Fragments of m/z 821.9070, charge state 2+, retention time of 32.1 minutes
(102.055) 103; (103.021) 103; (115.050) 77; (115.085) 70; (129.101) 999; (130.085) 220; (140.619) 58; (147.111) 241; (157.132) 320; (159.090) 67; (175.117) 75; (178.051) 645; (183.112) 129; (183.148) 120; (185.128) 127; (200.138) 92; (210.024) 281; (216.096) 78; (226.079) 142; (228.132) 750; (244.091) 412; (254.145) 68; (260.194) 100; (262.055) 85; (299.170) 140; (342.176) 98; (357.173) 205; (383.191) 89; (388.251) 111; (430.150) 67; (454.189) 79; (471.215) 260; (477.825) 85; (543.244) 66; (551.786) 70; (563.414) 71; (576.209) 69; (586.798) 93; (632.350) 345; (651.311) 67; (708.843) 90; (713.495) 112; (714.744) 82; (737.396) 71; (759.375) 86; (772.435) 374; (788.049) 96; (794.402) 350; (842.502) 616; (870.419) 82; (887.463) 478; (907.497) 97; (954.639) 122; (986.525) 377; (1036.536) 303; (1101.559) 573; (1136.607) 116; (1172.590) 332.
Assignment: [+43.0058]-ALNEADVDNNRGALK (75%)
Ion assignments: 129.101 (y1-H2O), 228.132 (b2), 1101.559 (y10), 887.463 (y8), 986.525 (y9), 772.435 (y7), 1172.590 (y11), 471.215 (b4), 147.111 (y1), 130.085 (y1-NH3), 357.173 (int(LNE)), 388.251 (y4), 102.055 (immonium E), 260.194 (y2), 342.176 (b3), 586.798 (y11++), 200.138 (a2), 454.189 (b4-NH3), 115.050 (b1), 651.311 (y12++), 430.150 (int(NEAD))

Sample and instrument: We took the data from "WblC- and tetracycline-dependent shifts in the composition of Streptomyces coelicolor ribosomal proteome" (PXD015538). Species: Streptomyces coelicolor A3(2). Sample details: strain: A3(2); material: 70S ribosome fraction; genotype: wblC deletion mutant; treatment: tetracycline; dose: 0.25 µg/ml; time: 2 h. The protein sample was treated with trypsin for digestion. MS instrument: Q Exactive | fragmentation: HCD.